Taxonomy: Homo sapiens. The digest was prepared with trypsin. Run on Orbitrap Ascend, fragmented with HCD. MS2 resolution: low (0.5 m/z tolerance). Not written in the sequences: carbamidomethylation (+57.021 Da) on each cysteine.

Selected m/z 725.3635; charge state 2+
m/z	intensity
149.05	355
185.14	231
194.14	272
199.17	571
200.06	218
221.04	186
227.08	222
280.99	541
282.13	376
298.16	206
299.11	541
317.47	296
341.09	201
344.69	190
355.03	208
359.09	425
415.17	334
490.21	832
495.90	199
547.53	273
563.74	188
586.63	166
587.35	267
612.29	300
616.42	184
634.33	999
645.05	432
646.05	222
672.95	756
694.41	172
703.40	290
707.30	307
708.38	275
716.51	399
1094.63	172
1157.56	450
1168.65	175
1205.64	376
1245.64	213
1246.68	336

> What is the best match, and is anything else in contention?
LIEDTEDWR[+10.0083]PR[+10.0083] (0.99)

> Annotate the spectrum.
m/z 185.14: y1
m/z 199.17: a2
m/z 227.08: b2
m/z 490.21: y7++
m/z 612.29: y9++
m/z 616.42: y4-H2O
m/z 634.33: y4
m/z 716.51: prec-H2O++
m/z 1094.63: y8
m/z 1168.65: b9

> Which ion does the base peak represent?
The peak at m/z 634.33 is y4: the last 4 residues (WRPR), charge 1+.